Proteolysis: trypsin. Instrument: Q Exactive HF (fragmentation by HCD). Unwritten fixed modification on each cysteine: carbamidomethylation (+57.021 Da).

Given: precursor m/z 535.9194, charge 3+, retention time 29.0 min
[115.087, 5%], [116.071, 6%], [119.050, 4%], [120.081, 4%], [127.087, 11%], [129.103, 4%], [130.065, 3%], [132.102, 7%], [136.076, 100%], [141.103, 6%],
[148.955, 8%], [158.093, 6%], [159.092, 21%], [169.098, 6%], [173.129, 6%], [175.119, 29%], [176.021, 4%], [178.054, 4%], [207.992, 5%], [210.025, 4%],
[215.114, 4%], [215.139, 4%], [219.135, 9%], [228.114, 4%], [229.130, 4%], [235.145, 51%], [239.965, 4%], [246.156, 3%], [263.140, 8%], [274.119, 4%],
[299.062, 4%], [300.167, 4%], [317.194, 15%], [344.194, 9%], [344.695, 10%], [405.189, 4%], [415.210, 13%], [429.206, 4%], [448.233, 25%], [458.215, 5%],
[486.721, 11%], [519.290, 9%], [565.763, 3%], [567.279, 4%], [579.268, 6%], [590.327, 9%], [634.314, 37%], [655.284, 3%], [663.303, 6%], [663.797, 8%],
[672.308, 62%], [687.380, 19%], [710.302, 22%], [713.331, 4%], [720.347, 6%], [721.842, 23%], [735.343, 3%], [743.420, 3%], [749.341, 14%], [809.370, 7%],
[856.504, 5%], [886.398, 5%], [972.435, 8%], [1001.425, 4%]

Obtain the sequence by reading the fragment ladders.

In neutral form, the 3+ precursor at m/z 535.9194 has a mass of 1604.736 Da.

The y ladder begins at 19.018 (water plus a proton) and is read from the C-terminus:
y1 175.119: +156.101 = R
y2 246.156: +71.037 = A
y3 317.194: +71.038 = A
y4 448.233: +131.039 = M
y5 634.314: +186.081 = W
y6 749.341: +115.027 = D
y7 886.398: +137.057 = H
y8 1001.425: +115.027 = D
From the last y ion to the intact peptide (MH+): 604.32 = a gap that this step does not resolve

b series | from N-terminus | start H+ (1.007):
b2 263.140: +262.133 = a gap, perhaps V + Y
b 720.347: +457.207 = a gap that this step does not resolve
b 972.435: +252.088 = a gap, perhaps D + H

The complement of y 1001.425 lies 342.19 from b 263.140: a gap, perhaps R + W

These steps get as far as (262.133 Da)(342.19 Da)DHDWMAAR, leaving the gaps open.

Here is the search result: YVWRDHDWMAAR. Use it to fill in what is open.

YV weighs 262.132, for the gap of 262.133.
WR weighs 342.180, for the gap of 342.19.
Its calculated mass is 1604.731 Da, and the precursor gives 1604.736.

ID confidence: confident, 99%
Ion assignments: Y immonium (136.076) | y1-NH3 (158.093) | W immonium (159.092) | y1 (175.119) | y2-NH3 (229.130) | a2 (235.145) | y2 (246.156) | b2 (263.140) | y3-NH3 (300.167) | y3 (317.194) | b6(2+) (429.206) | y4 (448.233) | internal WRD (458.215) | b7(2+) (486.721) | y9(2+) (579.268) | y5 (634.314) | y10-H2O(2+) (663.303) | y10-NH3(2+) (663.797) | y10(2+) (672.308) | y11-NH3(2+) (713.331) | b5 (720.347) | y11(2+) (721.842) | y6 (749.341) | y7 (886.398) | b7 (972.435) | y8 (1001.425)